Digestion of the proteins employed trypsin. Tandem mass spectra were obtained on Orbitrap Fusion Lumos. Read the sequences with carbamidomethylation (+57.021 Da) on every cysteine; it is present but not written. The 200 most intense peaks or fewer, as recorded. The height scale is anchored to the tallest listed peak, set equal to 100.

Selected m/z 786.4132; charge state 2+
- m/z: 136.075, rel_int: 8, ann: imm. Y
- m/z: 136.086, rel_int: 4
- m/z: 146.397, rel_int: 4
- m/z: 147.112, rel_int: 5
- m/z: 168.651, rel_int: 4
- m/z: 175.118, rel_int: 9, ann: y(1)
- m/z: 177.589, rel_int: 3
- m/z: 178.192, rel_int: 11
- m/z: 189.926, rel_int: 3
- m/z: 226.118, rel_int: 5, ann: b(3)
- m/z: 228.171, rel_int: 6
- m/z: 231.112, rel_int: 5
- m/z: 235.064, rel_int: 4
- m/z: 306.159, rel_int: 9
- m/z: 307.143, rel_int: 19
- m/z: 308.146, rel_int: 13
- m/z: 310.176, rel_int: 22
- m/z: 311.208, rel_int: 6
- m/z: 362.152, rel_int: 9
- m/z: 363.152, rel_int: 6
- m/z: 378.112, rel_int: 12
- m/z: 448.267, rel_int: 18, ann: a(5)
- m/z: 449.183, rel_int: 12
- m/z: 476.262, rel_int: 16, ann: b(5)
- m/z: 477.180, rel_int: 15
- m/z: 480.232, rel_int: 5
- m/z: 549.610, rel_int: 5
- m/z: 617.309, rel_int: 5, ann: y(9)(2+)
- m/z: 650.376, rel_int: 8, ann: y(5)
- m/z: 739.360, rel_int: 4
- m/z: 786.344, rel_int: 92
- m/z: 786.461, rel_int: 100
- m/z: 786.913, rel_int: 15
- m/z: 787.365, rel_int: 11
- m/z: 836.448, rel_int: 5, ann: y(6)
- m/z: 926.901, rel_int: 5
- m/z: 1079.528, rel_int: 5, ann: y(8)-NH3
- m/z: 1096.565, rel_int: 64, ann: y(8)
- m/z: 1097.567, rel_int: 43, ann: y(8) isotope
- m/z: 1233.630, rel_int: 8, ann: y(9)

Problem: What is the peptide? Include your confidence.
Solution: AGPLHPYWPQHLR
Confidence: firm